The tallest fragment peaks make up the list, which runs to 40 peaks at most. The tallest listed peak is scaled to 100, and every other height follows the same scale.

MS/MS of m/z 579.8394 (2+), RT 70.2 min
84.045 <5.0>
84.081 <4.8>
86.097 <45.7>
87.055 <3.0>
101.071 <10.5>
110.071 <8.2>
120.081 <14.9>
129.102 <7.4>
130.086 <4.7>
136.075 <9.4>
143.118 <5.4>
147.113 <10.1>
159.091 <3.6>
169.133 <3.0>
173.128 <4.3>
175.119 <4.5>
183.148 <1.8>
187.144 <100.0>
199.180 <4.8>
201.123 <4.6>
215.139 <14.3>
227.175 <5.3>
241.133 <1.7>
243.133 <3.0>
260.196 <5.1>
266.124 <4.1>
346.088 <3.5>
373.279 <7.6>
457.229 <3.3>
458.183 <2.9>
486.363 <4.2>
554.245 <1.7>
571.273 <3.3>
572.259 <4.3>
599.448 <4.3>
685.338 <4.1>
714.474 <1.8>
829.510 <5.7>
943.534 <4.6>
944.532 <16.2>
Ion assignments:
86.097,imm L/I
147.113,y1
373.279,y3
129.102,y1-H2O
260.196,y2
84.045,imm E-H2O
84.081,imm K-NH3
130.086,y1-NH3
201.123,b2
173.128,a2
457.229,internal-EDVL
714.474,y6
Best match: TVEDVLEILK
Chance of being right: 0.90
Close rivals: TLDNDILLIK via the M+1 peak (0.10)
Different peptides fit this precursor.
Mods: none | Molecular formula: C52H91N11O18 | Error: +8.5 ppm | Explained intensity: 29% | Backbone bonds with an ion: 5 of 9 | Residues the ladder does not order: T1-V2, E3-D4, V5-E7

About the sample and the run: Recorded for this sample: organism: human gut metagenome; material: feces; clinical group: healthy; extract: protein fraction from sequential DNA/RNA/protein extraction, in-gel tryptic digest. Digested with trypsin. Mass spectrometer: Q Exactive HF.